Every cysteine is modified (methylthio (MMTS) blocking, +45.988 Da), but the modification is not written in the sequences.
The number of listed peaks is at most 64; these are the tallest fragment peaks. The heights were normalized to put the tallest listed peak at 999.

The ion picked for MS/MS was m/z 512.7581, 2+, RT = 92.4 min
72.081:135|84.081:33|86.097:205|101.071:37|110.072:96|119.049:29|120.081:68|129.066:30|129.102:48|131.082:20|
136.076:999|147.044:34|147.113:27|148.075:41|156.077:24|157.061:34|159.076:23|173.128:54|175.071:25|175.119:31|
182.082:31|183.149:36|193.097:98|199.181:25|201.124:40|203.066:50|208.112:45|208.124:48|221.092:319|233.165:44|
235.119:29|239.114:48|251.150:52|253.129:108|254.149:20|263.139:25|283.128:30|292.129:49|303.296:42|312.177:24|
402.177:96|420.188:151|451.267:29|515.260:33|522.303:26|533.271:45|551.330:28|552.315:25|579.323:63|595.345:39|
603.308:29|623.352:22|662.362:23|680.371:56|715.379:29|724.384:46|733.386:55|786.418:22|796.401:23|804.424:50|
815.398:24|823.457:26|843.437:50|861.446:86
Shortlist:
1. YGASLLHTY 0.99
Formula: C48H69N11O14 | Calculated monoisotopic mass: 1023.5025 Da | Error: -0.9 ppm | Intensity explained: 66% | Source protein: Unconventional myosin-XVIIIa (Myo18a, Q9JMH9) | Protein positions: 429-437 | Protein's organism: Mus musculus | Precursor neutral mass: 1023.502 Da | Peptide ends: one end was not made by the enzyme | Residues the ladder does not order: S4-L5
Matched peaks: 86.097 L/I immonium | 101.071 int GA-28 | 110.072 H immonium | 129.066 int GA | 131.082 int AS-28 | 136.076 Y immonium | 159.076 int AS | 173.128 int SL-28 | 182.082 y1 | 193.097 a2 | 201.124 int SL | 221.092 b2 | 239.114 int HT | 251.150 int LH | 283.128 y2 | 292.129 b3 | 402.177 y3-18 | 420.188 y3 | 451.267 int SLLH | 515.260 y4-18 | 533.271 y4 | 715.379 y6-18 | 733.386 y6 | 786.418 y7-18 | 804.424 y7 | 843.437 b8 | 861.446 y8

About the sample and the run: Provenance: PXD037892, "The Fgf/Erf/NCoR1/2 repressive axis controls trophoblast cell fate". Species of origin: Mus musculus. Conditions of this sample: strain: TSGFP trophoblast stem cell line; material: trophoblast stem cells; genotype: Tbl1x-3xFlag overexpression; treatment: PD0325901; dose: 3 µM; extract: anti-FLAG co-immunoprecipitation of nuclear extract, on-bead digest; method: Q Exactive HF. The proteins underwent trypsin digestion. Fragmentation was carried out by HCD.